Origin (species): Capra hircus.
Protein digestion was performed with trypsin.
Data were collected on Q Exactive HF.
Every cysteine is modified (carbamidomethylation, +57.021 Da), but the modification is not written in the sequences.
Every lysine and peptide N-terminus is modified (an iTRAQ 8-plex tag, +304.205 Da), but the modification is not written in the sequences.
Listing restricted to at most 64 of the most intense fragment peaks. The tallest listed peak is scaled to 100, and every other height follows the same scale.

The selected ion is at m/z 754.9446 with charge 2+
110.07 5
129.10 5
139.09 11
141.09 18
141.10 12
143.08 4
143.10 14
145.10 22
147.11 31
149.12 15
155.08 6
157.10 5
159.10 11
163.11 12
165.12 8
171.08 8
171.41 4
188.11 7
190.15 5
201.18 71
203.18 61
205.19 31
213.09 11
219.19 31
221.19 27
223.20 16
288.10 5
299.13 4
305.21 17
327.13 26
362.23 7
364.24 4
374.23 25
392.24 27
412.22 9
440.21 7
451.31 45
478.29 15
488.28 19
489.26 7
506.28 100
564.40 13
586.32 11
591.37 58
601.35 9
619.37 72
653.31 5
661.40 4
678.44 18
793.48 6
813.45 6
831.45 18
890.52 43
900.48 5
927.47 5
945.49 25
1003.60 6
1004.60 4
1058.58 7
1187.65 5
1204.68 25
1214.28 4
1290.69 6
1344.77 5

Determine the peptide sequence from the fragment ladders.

The precursor, m/z 754.9446 with charge state 2+, has neutral mass 1507.875 Da.

Take water plus a proton (19.018) as the start and read the y series from the C-terminus:
y1 451.31: +432.29 = K(+304.21)
y2 564.40: +113.09 = L/I
y3 678.44: +114.04 = N
y4 793.48: +115.04 = D
y5 890.52: +97.04 = P
y6 1003.60: +113.08 = L/I
Delta mass, final y ion to intact peptide (MH+): 505.28 = maybe N + S, after taking off the terminal +304.21; order not shown

b ladder from the N-terminus, baseline proton = 1.007:
b1 392.24: +391.23 = S with the terminal +304.21
b2 506.28: +114.04 = N
b3 619.37: +113.09 = L/I
b5 831.45: +212.08 = maybe D + P; order not shown
b6 945.49: +114.04 = N
b7 1058.58: +113.09 = L/I
Whole peptide (MH+, less water) minus the last b ion: 432.29 = K(+304.21)

The matching sequence is SNLPDNLK, which has a calculated mass of 1507.882 Da. Note that the steps do not separate L from I.

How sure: 99%
Peak labels: 451.31 -> y1, 564.40 -> y2, 678.44 -> y3, 793.48 -> y4, 890.52 -> y5, 1003.60 -> y6, 392.24 -> b1, 506.28 -> b2, 619.37 -> b3, 831.45 -> b5, 945.49 -> b6, 1058.58 -> b7, 488.28 -> b2-H2O, 489.26 -> b2-NH3, 601.35 -> b3-H2O, 813.45 -> b5-H2O, 927.47 -> b6-H2O, 364.24 -> a1, 478.29 -> a2, 591.37 -> a3, 213.09 -> internal PD, 327.13 -> internal PDN, 440.21 -> internal NLPD, 305.21 -> cleaved tag